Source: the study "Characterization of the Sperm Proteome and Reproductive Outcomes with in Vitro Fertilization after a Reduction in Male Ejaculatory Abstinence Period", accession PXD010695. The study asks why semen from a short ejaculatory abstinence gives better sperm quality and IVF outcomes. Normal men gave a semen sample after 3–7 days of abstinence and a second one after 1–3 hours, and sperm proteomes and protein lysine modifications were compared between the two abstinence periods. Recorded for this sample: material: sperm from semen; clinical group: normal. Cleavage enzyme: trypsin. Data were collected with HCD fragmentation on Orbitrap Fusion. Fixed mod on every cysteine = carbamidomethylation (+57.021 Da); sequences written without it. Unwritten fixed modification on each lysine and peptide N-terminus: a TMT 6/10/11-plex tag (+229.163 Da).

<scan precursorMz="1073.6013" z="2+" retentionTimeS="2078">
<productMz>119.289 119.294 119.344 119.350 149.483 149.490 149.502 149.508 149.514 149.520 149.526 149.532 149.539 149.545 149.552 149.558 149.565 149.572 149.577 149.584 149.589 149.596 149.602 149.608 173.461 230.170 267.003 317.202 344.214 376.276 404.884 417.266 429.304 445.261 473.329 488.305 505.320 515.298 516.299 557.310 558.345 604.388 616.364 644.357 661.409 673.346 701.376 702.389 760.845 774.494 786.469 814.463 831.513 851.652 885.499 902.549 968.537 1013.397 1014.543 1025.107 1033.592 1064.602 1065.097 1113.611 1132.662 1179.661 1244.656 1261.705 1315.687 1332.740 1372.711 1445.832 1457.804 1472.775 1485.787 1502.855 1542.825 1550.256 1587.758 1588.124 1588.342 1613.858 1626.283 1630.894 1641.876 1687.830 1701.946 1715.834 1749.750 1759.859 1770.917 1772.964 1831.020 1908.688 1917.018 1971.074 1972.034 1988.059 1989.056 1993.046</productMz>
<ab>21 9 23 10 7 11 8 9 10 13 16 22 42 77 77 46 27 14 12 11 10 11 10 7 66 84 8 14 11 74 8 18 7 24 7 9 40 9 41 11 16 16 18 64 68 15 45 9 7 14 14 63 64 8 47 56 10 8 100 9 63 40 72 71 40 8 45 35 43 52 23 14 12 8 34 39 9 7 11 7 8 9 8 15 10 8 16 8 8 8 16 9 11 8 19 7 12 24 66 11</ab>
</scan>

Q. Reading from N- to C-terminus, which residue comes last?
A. That is lysine (K).

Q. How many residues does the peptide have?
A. It contains 18 residues.

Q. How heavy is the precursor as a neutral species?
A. With 1.00728 as the proton mass, (m/z − 1.00728) × 2 = 2145.188 Da.

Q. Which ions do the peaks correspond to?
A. {"376.276": "y1", "505.320": "y2", "604.388": "y3", "661.409": "y4", "774.494": "y5", "831.513": "y6", "902.549": "y7", "1033.592": "y8", "1132.662": "y9", "1261.705": "y10", "1332.740": "y11", "1445.832": "y12", "1502.855": "y13", "1630.894": "y14", "1701.946": "y15", "1772.964": "y16", "317.202": "b1", "445.261": "b3", "516.299": "b4", "644.357": "b5", "701.376": "b6", "814.463": "b7", "885.499": "b8", "1014.543": "b9", "1113.611": "b10", "1244.656": "b11", "1315.687": "b12", "1372.711": "b13", "1485.787": "b14", "1542.825": "b15", "1641.876": "b16", "1770.917": "b17", "417.266": "a3", "488.305": "a4", "616.364": "a5", "786.469": "a7", "1457.804": "a14", "1064.602": "parent-H2O 2+", "1065.097": "parent-NH3 2+", "230.170": "tag ion"}

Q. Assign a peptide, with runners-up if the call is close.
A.
* SGAAQGLAEVMAGLGVEK (prob. 99%)

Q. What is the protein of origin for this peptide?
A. Stalled ribosome sensor GCN1 (GCN1, Q92616), residues 1714 to 1731.

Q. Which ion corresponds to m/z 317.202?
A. m/z 317.202 is assigned as b1, that is, the first residue (S), charge 1+.

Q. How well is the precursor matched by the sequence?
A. Calculation gives m/z 1073.6007, hence an error of +0.5 ppm.